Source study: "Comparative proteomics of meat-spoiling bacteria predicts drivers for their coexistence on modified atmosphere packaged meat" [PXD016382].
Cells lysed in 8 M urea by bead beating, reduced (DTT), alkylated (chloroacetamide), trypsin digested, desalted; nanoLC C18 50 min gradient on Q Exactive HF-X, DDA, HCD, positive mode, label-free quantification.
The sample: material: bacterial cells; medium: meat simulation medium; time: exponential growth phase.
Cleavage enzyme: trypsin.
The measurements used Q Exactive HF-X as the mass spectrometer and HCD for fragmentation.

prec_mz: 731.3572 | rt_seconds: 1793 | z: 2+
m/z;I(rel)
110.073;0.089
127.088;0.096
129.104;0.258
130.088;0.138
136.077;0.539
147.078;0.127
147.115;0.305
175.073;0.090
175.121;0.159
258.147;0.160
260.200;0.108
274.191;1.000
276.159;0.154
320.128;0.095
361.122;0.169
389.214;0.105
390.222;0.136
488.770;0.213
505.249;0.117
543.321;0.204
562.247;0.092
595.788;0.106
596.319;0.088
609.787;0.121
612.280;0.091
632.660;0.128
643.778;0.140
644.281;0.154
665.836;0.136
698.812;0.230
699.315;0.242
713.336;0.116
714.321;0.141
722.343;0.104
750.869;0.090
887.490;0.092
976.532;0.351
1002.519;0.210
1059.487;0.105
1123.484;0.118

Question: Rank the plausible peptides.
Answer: MGGDVDSEKPGEIK - confident

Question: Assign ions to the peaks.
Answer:
129.104  y1-H2O
130.088  y1-NH3
147.115  y1
260.200  y2
361.122  b4
543.321  y5
665.836  y13(2+)
887.490  y8
1002.519  y9

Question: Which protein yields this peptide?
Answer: UDP-N-acetylglucosamine 1-carboxyvinyltransferase (murA, A0A9Q3SYM9, Leuconostoc gasicomitatum), residues 343 to 356.

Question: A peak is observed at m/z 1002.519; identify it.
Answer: The annotation at m/z 1002.519 is y9, which stands for the last 9 residues (DSEKPGEIK), charge 1+.

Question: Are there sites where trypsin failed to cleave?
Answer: None present.

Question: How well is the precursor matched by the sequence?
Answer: The expected m/z is 731.3481, making the error +12.4 ppm.